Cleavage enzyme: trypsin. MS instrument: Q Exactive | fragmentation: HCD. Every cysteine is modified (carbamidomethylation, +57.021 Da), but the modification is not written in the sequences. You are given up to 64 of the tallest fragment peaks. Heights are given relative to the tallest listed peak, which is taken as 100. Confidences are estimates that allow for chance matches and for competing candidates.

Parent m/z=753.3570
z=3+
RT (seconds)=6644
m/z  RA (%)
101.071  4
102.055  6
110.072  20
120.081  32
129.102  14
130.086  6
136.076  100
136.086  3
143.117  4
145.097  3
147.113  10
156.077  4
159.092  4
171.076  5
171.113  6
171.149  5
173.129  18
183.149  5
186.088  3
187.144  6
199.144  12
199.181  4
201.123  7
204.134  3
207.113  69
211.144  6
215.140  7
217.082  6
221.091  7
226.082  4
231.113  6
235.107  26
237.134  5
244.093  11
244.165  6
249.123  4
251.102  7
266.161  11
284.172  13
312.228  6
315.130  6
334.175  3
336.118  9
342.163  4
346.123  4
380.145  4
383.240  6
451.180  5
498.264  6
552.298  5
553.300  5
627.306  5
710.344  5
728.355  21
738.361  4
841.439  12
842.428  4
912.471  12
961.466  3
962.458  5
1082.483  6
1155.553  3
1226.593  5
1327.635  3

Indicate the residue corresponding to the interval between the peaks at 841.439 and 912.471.
The gap equals 71.032 and corresponds to alanine (A), which has a residue mass of 71.037.

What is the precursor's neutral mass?
(m/z − 1.00728) × 3 = 2257.049 Da.

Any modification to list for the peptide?
No, none.

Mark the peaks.
m/z 147.113: y1
m/z 284.172: y2
m/z 383.240: y3
m/z 498.264: y4
m/z 627.306: y5
m/z 728.355: y6
m/z 841.439: y7
m/z 912.471: y8
m/z 1155.553: y10
m/z 1226.593: y11
m/z 1327.635: y12
m/z 235.107: b2
m/z 451.180: b4
m/z 129.102: y1-H2O
m/z 130.086: y1-NH3
m/z 266.161: y2-H2O
m/z 710.344: y6-H2O
m/z 207.113: a2
m/z 143.117: internal-GL-CO
m/z 171.113: internal-GL
m/z 186.088: internal-AN
m/z 187.144: internal-IT-CO
m/z 215.140: internal-IT
m/z 217.082: internal-TD
m/z 221.091: internal-YG
m/z 226.082: internal-NE-H2O
m/z 231.113: internal-FT-H2O
m/z 237.134: internal-VH
m/z 244.093: internal-NE
m/z 249.123: internal-FT
m/z 315.130: internal-ANE
m/z 334.175: internal-YGL
m/z 336.118: internal-DYG
m/z 346.123: internal-TED
m/z 380.145: internal-YTD
m/z 102.055: imm. E
m/z 110.072: imm. H
m/z 120.081: imm. F
m/z 136.076: imm. Y

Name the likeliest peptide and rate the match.
AYTDYGLFTANEAITEDVHK - very high, 99%